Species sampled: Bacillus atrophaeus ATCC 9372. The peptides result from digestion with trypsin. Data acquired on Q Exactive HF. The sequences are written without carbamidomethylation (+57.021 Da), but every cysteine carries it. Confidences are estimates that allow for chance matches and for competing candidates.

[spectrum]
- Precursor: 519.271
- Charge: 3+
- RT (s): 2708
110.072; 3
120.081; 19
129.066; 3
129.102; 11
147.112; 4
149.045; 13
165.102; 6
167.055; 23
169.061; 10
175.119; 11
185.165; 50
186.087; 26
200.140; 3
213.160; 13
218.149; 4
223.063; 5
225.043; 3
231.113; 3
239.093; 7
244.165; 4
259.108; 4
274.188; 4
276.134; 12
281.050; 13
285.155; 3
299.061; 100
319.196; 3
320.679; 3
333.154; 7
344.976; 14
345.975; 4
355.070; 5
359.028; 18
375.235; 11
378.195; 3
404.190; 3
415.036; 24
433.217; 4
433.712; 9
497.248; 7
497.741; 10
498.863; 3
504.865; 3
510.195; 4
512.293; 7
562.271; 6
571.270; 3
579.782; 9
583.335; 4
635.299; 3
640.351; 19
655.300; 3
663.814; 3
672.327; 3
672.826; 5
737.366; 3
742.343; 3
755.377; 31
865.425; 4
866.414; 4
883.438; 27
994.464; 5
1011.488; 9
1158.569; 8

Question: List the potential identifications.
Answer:
1. LVGQFQQN(+0.98)GAHTVR (prob. 99%)

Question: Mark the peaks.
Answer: 185.165 [a2+], 755.377 [y7+], 883.438 [y8+], 186.087 [internal-GQ], 640.351 [y6+], 120.081 [imm F], 213.160 [b2+], 276.134 [internal-QF], 375.235 [y3+], 175.119 [y1+], 497.741 [y9-NH3++], 433.712 [y8-NH3++], 579.782 [y10++], 1011.488 [y9+], 1158.569 [y10+], 333.154 [internal-GQF], 512.293 [y4+], 497.248 [y9-H2O++], 994.464 [y9-NH3+], 866.414 [y8-NH3+], 433.217 [y8-H2O++], 274.188 [y2+], 865.425 [y8-H2O+], 583.335 [y5+], 378.195 [y7++], 129.066 [internal-GA], 672.327 [y12++], 404.190 [internal-QFQ], 110.072 [imm H], 285.155 [internal-VGQ], 663.814 [y12-NH3++], 737.366 [y7-H2O+], 320.679 [y6++], 571.270 [y10-NH3++], 635.299 [y11-NH3++]